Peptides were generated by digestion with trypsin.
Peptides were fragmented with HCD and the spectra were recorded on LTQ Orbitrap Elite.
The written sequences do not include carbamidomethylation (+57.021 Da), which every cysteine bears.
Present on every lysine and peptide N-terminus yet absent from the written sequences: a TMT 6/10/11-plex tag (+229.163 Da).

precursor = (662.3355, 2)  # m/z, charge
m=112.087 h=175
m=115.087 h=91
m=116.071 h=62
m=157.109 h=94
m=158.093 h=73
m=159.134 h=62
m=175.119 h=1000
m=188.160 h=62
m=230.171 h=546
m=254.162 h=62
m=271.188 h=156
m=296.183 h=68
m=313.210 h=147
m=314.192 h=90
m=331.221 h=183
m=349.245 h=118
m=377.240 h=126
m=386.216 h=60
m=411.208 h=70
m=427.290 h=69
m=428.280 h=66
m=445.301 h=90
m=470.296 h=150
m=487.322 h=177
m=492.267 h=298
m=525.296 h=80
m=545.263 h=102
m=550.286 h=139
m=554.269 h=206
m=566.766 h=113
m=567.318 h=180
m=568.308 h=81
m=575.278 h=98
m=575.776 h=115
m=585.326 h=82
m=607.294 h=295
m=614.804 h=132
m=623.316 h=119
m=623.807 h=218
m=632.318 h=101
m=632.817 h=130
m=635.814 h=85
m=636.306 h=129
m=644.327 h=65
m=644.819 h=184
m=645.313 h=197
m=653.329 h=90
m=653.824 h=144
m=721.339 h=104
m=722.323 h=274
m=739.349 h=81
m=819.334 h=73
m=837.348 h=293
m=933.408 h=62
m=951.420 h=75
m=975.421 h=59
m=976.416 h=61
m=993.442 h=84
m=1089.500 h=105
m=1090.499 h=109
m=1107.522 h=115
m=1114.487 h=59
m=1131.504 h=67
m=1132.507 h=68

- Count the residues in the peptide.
  Number of residues: 8.

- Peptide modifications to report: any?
  The answer is no.

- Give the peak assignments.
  {"Imm-R-NH3": 112.087, "y_1-H2O": 157.109, "y_1-NH3": 158.093, "y_1": 175.119, "whole tag": 230.171, "y_2-H2O": 313.210, "y_2-NH3": 314.192, "y_2": 331.221, "a_1": 349.245, "b_1": 377.240, "y_3-NH3": 470.296, "y_3": 487.322, "b_2": 492.267, "b_7-NH3(2+)": 566.766, "b_7(2+)": 575.278, "b_7(2+) 13C": 575.776, "y_4-NH3": 585.326, "b_3": 607.294, "p-H2O(2+)": 653.329, "p-NH3(2+)": 653.824, "b_4": 722.323, "b_5-H2O": 819.334, "b_5": 837.348, "b_6-NH3": 976.416, "b_6": 993.442}

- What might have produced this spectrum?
  FDDDDRRR, confident